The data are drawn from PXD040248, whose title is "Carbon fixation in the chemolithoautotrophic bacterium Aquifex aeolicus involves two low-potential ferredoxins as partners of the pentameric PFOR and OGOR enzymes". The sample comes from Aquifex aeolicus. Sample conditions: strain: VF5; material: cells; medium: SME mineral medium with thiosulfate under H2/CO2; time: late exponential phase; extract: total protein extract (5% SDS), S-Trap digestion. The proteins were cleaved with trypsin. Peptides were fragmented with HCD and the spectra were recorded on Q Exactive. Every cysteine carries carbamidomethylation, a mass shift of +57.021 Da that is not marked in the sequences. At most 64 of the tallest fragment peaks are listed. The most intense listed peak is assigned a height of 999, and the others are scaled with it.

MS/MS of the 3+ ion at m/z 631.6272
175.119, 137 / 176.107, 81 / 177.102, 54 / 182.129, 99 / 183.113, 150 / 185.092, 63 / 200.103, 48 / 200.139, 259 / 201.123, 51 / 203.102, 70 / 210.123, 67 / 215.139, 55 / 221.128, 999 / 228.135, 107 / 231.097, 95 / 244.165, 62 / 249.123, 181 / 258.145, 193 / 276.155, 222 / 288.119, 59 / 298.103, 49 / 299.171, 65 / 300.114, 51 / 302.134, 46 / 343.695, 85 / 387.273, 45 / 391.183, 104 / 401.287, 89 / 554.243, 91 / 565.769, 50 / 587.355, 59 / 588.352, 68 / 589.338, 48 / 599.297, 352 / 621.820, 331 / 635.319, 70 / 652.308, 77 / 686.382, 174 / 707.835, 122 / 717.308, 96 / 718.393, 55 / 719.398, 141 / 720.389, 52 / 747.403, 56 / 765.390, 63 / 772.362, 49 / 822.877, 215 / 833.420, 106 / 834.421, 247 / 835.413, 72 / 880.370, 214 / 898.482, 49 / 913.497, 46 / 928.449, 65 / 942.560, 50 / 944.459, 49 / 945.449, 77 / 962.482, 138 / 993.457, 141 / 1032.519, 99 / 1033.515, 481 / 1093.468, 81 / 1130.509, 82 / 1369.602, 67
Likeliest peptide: TFTEGLNHIYYYDEK
Reliability: 0.99
Calculated monoisotopic mass: 1891.8628 Da | Mass error: -1.6 ppm | Bonds covered: 10 of 14 | Neutral mass: 1891.860 Da
Fragment annotation: a2 (221.128); y2 (276.155); y13^2 (822.877); y6 (880.370); y2-18 (258.145); b2 (249.123); y7 (993.457); y11^2 (707.835); y3 (391.183); y5 (717.308); y4 (554.243); y8 (1130.509); internal TEG (288.119); y8^2 (565.769); y12^2 (772.362)
Further peaks fit a co-eluting peptide: QVAQDMADILR, 2+, precursor 630.32. Ions: y1 (175.119); b2 (228.135); b3 (299.171); y3 (401.287); y5 (587.355); y6 (718.393); y7 (833.420); y9 (1032.519)